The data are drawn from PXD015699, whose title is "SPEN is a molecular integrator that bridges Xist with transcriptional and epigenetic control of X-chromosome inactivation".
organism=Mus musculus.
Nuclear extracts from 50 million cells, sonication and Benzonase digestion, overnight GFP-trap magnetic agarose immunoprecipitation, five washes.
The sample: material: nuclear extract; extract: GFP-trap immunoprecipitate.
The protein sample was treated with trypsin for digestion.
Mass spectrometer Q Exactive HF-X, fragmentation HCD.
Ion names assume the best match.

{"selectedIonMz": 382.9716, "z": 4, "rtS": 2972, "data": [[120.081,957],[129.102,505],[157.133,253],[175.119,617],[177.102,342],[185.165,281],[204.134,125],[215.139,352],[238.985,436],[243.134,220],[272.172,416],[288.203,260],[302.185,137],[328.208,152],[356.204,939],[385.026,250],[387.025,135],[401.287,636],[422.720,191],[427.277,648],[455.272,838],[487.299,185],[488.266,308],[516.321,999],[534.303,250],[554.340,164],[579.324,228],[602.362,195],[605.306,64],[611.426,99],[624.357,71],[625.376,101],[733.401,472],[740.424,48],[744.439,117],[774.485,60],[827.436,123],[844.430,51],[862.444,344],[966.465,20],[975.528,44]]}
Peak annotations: 204.134 -> y_2 +GK, 602.362 -> y_5 +IRE, 733.401 -> y_6 +M, 862.444 -> y_7 +E, 975.528 -> y_8 +L, 488.266 -> y_8^2, 356.204 -> b_4, 455.272 -> b_5 +V, 554.340 -> b_6 +V, 129.102 -> y_1-H2O, 844.430 -> y_7-H2O, 422.720 -> y_7-H2O^2, 328.208 -> a_4, 427.277 -> a_5
Candidate: RAAGVVLEMIREGK
Chance of being right: 0.99
Mods: none
Molecular formula: C65H117N21O19S
Calculated mass: 1527.8555 Da
Mass error: +1.2 ppm
Share of listed intensity explained: 39%
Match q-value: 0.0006
Species: Mus musculus
Probably mixed in: ITRYPLLIR/3 at m/z 382.24, with 175.119 -> y_1, 215.139 -> b_2, 288.203 -> y_2, 401.287 -> y_3, 534.303 -> b_4, 611.426 -> y_5, 744.439 -> b_6, 774.485 -> y_6